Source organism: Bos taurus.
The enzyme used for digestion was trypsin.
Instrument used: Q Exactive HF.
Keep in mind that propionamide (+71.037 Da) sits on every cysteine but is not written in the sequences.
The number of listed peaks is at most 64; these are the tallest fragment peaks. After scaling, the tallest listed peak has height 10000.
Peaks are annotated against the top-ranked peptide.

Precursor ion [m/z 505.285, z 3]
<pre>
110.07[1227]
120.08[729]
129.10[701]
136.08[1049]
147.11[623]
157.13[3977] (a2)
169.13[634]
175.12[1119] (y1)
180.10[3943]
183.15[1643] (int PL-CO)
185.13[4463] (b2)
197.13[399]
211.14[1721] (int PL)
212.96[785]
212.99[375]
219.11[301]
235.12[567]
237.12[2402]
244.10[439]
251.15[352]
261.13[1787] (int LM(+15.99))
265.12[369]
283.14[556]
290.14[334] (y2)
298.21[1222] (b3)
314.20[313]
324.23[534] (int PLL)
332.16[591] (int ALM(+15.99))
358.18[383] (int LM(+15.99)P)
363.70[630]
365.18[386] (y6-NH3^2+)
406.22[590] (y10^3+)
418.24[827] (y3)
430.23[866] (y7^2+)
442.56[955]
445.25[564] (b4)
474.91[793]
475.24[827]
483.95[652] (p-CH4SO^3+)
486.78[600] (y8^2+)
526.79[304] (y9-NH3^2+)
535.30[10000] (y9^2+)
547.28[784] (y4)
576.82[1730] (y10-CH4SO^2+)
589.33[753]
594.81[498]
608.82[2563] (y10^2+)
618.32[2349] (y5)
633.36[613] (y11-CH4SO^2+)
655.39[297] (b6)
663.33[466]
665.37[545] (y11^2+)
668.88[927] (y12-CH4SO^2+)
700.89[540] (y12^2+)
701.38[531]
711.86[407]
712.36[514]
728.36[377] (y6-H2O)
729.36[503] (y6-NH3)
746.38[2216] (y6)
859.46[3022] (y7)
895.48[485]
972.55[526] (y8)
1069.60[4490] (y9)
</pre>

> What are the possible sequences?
{"IALM(+15.99)PLLQAEKDR": "99%"}